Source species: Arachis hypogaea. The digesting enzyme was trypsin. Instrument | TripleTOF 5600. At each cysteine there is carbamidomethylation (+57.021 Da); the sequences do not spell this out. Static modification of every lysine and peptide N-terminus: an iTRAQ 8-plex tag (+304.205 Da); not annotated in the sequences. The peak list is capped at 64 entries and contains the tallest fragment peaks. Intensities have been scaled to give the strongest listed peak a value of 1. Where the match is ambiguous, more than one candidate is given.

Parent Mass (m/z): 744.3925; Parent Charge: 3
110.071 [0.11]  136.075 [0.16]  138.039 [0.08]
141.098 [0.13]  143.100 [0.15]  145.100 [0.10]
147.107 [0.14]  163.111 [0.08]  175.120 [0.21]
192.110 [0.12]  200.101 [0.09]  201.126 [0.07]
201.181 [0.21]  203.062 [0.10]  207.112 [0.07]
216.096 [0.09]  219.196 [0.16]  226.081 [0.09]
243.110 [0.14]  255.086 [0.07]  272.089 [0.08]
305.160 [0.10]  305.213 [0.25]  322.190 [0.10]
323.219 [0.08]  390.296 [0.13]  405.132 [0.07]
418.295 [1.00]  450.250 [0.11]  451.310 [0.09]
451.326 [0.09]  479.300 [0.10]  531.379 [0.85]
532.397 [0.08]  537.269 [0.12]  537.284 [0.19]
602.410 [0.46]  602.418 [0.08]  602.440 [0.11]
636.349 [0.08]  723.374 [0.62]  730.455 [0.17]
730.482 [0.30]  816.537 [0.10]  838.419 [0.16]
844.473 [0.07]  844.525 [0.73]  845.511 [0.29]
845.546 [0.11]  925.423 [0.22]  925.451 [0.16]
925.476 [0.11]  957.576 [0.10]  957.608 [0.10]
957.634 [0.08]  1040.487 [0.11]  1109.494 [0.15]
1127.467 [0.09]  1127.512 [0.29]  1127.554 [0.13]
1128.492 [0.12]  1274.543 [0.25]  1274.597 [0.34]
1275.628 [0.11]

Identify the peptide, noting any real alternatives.
LLAQNIFSDSDSVSQFR (0.99)

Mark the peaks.
y1 = 175.120, internal QN = 243.110, y2-NH3 = 305.160, intact tag = 305.213, y2 = 322.190, a1 = 390.296, b1 = 418.295, y3 = 450.250, b2 = 531.379, y4 = 537.284, b3 = 602.418, y5 = 636.349, y6 = 723.374, b4 = 730.482, y7 = 838.419, b5 = 844.525, y8 = 925.451, b6 = 957.608, y9 = 1040.487, y10-H2O = 1109.494, y10 = 1127.512, y11 = 1274.543

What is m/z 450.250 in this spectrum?
mz=450.250; ion=y3; description=the last 3 residues (QFR), charge 1+